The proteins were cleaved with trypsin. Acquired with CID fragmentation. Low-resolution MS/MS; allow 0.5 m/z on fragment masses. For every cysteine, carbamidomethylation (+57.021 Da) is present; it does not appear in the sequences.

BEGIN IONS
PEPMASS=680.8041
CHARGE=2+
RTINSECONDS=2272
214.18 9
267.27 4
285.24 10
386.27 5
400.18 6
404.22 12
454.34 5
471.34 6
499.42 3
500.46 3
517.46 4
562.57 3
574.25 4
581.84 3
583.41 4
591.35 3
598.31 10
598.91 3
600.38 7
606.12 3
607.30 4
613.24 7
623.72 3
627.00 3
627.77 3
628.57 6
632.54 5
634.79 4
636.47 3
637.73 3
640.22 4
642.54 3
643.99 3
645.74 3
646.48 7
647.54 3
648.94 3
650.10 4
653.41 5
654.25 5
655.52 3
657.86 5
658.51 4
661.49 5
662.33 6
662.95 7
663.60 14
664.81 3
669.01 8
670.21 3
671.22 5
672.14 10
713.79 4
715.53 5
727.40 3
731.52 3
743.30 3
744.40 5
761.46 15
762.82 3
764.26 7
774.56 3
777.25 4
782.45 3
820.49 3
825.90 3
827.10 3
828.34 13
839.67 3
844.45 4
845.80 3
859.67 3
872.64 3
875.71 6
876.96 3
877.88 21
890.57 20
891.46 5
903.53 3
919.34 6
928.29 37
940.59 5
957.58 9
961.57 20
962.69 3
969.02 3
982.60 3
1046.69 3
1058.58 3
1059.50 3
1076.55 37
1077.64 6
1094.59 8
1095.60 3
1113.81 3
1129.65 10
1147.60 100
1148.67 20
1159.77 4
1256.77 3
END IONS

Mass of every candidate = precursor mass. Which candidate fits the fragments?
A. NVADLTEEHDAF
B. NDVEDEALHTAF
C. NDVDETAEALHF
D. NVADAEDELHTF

D, peptide NVADAEDELHTF.

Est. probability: 0.99
Fragment matches: b2 = 214.18, b3 = 285.24, y3-H2O = 386.27, y3 = 404.22, b5-NH3 = 454.34, b5 = 471.34, y4-H2O = 499.42, y4 = 517.46, b6-NH3 = 583.41, b11^2 = 598.31, b6 = 600.38, y5 = 646.48, y5 isotope = 647.54, prec-H2O^2 = 672.14, b7 = 715.53, y6 = 761.46, b8 = 844.45, y7 = 890.57, y7 isotope = 891.46, b9-NH3 = 940.59, b9 = 957.58, y8 = 961.57, y8 isotope = 962.69, y9-H2O = 1058.58, y9 = 1076.55, b10 = 1094.59, b10 isotope = 1095.60, y10-H2O = 1129.65, y10 = 1147.60, y10 isotope = 1148.67